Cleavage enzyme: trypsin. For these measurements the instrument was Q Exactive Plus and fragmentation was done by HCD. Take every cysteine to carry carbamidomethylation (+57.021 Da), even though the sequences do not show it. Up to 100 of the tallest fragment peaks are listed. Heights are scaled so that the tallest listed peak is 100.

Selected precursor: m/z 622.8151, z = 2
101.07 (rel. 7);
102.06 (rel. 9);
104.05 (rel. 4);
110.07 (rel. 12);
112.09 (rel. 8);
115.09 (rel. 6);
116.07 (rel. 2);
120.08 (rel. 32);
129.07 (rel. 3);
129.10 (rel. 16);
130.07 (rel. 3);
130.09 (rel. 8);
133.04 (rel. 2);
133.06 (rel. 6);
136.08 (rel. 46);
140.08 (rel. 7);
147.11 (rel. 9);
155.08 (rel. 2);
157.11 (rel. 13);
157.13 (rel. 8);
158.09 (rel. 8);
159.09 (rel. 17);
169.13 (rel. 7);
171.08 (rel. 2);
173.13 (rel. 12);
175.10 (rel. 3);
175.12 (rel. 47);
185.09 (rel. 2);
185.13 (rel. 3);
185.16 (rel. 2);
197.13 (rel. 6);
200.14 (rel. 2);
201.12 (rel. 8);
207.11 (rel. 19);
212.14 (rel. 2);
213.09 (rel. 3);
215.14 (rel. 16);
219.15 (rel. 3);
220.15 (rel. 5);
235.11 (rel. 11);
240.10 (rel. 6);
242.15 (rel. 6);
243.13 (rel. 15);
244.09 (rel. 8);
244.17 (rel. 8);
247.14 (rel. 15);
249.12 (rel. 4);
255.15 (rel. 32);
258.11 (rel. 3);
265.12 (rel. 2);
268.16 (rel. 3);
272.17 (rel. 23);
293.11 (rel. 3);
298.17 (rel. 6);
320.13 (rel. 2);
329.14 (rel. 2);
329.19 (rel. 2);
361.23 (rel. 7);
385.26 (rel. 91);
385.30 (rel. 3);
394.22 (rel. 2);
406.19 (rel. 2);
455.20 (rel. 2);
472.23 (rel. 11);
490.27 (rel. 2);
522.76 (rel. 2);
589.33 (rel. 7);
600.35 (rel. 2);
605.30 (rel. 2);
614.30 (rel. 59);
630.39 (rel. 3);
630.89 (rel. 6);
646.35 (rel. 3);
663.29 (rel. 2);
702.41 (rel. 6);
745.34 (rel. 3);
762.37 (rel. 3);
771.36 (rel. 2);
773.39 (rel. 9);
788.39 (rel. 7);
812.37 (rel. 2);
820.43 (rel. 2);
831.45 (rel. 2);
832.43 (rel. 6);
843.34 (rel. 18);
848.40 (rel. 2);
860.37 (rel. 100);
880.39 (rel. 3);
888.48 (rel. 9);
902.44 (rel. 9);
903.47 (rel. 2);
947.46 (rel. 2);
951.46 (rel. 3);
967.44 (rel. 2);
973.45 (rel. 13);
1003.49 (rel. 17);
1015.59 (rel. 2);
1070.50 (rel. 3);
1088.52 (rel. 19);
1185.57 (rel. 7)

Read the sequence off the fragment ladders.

The precursor has m/z 622.8151 and charge 2+, which gives a neutral mass of 1243.616 Da.

Reading the y ions from the C-terminus, with water plus a proton (19.018) as the start:
y1 175.12: +156.10 = R
y2 272.17: +97.05 = P
y3 385.26: +113.09 = L/I
y? 773.39: +388.13 = an unresolved gap
y? 902.44: +129.05 = E
y? 1088.52: +186.08 = W
MH+ exceeds the last y ion by 156.10, corresponding to R

b series | from N-terminus | start H+ (1.007):
b? 472.23: +471.22 = an unresolved gap
b? 745.34: +273.11 = a gap that fits C(+57.02) + L/I, or S + W (order open)
b? 860.37: +115.03 = D
b? 973.45: +113.08 = L/I
b? 1070.50: +97.05 = P
Between the last b ion and the whole peptide (MH+ - H2O): 156.11 = R

From these steps alone: RWE<273.11>DLPR. I and L are not distinguished.

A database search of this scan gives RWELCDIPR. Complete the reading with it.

273.11 Da is LC[Carbamidomethyl], whose residues add up to 273.115.
Calculated mass 1243.613 Da; observed 1243.616 Da.

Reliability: 99%
Fragment annotation:
y(1) +R 175.12
y(2) +P 272.17
y(3) +I 385.26
y(6) +LCD 773.39
y(7) +E 902.44
y(8) +W 1088.52
b(3) +RWE 472.23
b(5) +LC 745.34
b(6) +D 860.37
b(7) +I 973.45
b(8) +P 1070.50
y(1)-H2O 157.11
y(1)-NH3 158.09
y(2)-NH3 255.15
b(3)-NH3 455.20
b(6)-NH3 843.34
precursor-NH3^2 614.30
internal EL-CO 215.14
internal EL 243.13
immonium E 102.06
immonium R-NH3 112.09
immonium C(cam) 133.04
immonium W 159.09